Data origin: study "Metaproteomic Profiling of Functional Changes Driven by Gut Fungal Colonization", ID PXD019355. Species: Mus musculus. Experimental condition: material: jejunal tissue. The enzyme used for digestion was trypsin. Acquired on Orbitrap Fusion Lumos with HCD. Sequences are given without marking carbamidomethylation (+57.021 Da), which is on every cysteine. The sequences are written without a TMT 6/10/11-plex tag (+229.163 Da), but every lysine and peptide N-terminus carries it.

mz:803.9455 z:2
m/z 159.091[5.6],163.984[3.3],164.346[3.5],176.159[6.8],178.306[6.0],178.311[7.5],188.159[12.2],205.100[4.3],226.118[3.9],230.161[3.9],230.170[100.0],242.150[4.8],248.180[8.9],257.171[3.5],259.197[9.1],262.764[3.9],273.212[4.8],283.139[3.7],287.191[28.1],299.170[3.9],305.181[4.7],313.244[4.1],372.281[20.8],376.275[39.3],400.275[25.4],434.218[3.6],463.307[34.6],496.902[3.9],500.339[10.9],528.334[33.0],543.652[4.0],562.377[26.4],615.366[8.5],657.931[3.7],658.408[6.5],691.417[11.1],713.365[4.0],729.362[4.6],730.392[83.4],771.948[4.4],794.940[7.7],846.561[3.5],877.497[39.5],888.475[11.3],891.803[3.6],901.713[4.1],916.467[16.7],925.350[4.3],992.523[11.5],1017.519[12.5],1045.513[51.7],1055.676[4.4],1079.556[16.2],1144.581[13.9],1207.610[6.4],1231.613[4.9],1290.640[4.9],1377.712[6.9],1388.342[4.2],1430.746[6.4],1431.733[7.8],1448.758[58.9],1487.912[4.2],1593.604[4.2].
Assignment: GLQSDWEVSK
Assignment confidence: 99%
Other possibilities: none in contention
PTMs: only the fixed ones
Molecular formula: C66[13C]8H117N15[15N]2O22
Calculated mass: 1605.8768 Da
Error: -0.2 ppm
Matched intensity: 73%
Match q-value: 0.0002
Taxon: Mus musculus
Measured neutral mass: 1605.876 Da
Order not shown by the fragments: none
Annotated peaks: 376.275 [y1]; 463.307 [y2]; 562.377 [y3]; 691.417 [y4]; 877.497 [y5]; 992.523 [y6]; 1079.556 [y7]; 1207.610 [y8]; 287.191 [b1]; 400.275 [b2]; 528.334 [b3]; 615.366 [b4]; 730.392 [b5]; 916.467 [b6]; 1045.513 [b7]; 1144.581 [b8]; 1231.613 [b9]; 713.365 [b5-NH3]; 259.197 [a1]; 372.281 [a2]; 500.339 [a3]; 888.475 [a6]; 1017.519 [a7]; 794.940 [precursor-H2O^2]; 242.150 [int(LQ)]; 159.091 [imm(W)]; 230.170 [cleaved tag]